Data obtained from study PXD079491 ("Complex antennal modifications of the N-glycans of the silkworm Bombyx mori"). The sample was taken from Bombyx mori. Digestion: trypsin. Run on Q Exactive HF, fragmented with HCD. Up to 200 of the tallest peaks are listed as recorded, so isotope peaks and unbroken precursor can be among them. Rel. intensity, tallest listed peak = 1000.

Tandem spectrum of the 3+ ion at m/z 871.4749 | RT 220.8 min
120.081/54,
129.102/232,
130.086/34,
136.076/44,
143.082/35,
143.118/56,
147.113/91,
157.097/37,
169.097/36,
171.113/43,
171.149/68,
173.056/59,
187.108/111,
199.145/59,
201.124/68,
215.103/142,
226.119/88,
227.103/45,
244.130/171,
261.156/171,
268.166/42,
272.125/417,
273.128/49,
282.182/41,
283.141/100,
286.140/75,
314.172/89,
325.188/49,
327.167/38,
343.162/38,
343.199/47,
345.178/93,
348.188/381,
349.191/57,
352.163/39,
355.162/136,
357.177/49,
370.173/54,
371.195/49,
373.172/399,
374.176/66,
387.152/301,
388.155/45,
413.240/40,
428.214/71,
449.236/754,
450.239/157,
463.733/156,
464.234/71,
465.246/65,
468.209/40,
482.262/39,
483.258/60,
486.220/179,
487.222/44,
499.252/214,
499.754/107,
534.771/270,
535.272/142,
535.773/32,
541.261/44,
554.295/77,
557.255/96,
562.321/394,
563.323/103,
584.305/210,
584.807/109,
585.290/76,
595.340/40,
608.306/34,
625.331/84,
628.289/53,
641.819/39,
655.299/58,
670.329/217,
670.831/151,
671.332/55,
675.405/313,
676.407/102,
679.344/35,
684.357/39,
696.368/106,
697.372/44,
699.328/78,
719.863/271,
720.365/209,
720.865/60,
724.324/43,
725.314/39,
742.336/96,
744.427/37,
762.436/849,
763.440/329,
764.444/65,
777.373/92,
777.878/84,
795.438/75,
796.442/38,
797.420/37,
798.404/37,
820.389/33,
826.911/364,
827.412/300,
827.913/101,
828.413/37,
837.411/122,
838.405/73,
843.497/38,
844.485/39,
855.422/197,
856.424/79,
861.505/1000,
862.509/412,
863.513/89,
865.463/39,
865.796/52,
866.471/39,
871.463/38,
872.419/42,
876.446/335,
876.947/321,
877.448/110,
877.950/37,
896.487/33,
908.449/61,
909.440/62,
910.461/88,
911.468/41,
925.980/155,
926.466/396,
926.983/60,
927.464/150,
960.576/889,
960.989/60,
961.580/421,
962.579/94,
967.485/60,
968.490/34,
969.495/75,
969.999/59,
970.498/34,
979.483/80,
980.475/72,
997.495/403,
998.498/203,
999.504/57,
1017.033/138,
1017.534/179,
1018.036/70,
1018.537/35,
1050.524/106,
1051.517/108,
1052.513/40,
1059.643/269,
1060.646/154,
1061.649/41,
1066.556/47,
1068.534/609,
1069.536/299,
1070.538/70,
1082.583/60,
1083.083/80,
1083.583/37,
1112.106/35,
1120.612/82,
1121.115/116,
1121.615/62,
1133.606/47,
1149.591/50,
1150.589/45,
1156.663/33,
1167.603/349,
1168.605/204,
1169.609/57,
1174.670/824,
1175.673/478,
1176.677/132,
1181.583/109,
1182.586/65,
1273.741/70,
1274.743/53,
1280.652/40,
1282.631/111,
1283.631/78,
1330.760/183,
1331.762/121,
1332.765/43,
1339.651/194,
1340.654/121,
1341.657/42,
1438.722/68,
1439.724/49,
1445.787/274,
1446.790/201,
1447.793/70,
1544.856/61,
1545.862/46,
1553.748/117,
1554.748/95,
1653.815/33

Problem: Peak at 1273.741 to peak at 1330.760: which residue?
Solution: It works out to 57.019, which fits glycine (G) (residue mass 57.021).

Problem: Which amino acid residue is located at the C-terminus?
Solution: K, lysine.

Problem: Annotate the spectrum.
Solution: y1 147.113; y2 261.156; y3 348.188; y4 449.236; y5 562.321; y6 675.405; y7 762.436; y8 861.505; y9 960.576; y10 1059.643; y11 1174.670; y12 1273.741; y13 1330.760; y14 1445.787; y15 1544.856; y23²⁺ 1120.612; b2 173.056; b3 272.125; b4 373.172; b6 541.261; b7 655.299; b8 742.336; b9 855.422; b10 926.466; b11 997.495; b12 1068.534; b13 1167.603; b14 1282.631; b15 1339.651; b16 1438.722; b17 1553.748; y1-H2O 129.102; y1-NH3 130.086; y7-H2O 744.427; y8-H2O 843.497; y8-NH3 844.485; y11-H2O 1156.663; y23-NH3²⁺ 1112.106; b4-H2O 355.162; b8-H2O 724.324; b8-NH3 725.314; b9-H2O 837.411; b10-H2O 908.449; b10-NH3 909.440; b11-H2O 979.483; b12-H2O 1050.524; b12-NH3 1051.517; b13-H2O 1149.591; a3 244.130; a4 345.178; prec-H2O³⁺ 865.463; prec³⁺ 871.463; internal-AA 143.082; internal-AV-CO 143.118; internal-GV 157.097; internal-PA 169.097; internal-AV 171.113; internal-VV-CO 171.149; internal-VS 187.108; internal-VV 199.145; internal-VT 201.124; internal-VD 215.103; internal-PAN 283.141; internal-AVD 286.140; internal-VDV 314.172; internal-AVDG 343.162; internal-SIAA 343.199; internal-AAVD 357.177; internal-PANS 370.173; internal-VDGV 371.195; internal-DGVD 387.152; internal-VDVV 413.240; internal-PANSI 483.258; internal-PANSIA 554.295; b3 iso1 273.128; y3 iso1 349.191; b4 iso1 374.176; internal-DGVD iso1 388.155; y4 iso1 450.239; y5 iso1 563.323; y6 iso1 676.407; y7 iso1 763.440; y7 iso2 764.444; b9 iso1 856.424; y8 iso1 862.509; y8 iso2 863.513; prec-H2O³⁺ iso1 865.796; b10 iso1 927.464; y9 iso1 961.580; y9 iso2 962.579; b11 iso1 998.498; b11 iso2 999.504; b12-NH3 iso1 1052.513; y10 iso1 1060.646; y10 iso2 1061.649; b12 iso1 1069.536; b12 iso2 1070.538; y23²⁺ iso1 1121.115; y23²⁺ iso2 1121.615; b13-H2O iso1 1150.589; b13 iso1 1168.605; b13 iso2 1169.609; y11 iso1 1175.673; y11 iso2 1176.677; y12 iso1 1274.743; b14 iso1 1283.631; y13 iso1 1331.762; y13 iso2 1332.765; b15 iso1 1340.654; b15 iso2 1341.657; b16 iso1 1439.724; y14 iso1 1446.790; y14 iso2 1447.793; y15 iso1 1545.862; b17 iso1 1554.748

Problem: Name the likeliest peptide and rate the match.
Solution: N[Deamidated]GVTPANSIAAAVDGVDVVVSILTSNK
ID confidence: confident

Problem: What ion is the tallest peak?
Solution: The ion y8 accounts for m/z 861.505: the last 8 residues (VSILTSNK), charge 1+.

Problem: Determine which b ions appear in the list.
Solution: b2, b3, b4, b6, b7, b8, b9, b10, b11, b12, b13, b14, b15, b16 and b17.

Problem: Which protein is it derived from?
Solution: 3-hydroxyisobutyrate dehydrogenase (Hibadh, B3GQU6), residues 67 to 93.